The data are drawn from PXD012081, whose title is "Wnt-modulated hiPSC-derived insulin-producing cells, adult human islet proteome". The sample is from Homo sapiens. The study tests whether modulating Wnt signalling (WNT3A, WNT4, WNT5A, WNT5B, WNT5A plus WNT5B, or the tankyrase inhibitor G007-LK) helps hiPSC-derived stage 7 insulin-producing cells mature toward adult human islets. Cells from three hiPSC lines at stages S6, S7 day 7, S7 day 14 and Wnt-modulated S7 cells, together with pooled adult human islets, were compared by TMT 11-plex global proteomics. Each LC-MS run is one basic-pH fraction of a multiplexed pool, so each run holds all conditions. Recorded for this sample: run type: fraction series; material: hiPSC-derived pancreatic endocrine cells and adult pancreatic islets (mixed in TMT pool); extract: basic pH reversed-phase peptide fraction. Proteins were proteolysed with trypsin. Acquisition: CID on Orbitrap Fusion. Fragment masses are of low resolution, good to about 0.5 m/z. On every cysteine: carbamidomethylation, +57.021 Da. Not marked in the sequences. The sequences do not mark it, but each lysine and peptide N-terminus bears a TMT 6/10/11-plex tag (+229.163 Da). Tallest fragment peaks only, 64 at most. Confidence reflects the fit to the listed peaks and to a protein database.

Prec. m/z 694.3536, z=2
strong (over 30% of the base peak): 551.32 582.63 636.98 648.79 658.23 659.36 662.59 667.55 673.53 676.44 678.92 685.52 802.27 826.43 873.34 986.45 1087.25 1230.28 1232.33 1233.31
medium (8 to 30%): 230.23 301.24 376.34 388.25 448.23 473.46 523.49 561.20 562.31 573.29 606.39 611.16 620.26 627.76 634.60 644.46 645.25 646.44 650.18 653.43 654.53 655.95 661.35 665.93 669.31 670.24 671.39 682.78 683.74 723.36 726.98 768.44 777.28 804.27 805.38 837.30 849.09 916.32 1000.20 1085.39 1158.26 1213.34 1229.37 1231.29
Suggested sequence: ASYFQCVQR
P(correct): 99%
Molecular formula: C58[13C]4H95N16[15N]O17S
Calculated mass: 1386.6917 Da
Precursor error: +0.7 ppm
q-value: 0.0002
Protein's organism: Homo sapiens
Observed mass: 1386.693 Da
Identified fragments: 562.31 is y4 | 837.30 is y6 | 301.24 is b1 | 388.25 is b2 | 551.32 is b3 | 826.43 is b5 | 986.45 is b6 | 1085.39 is b7 | 685.52 is prec-H2O++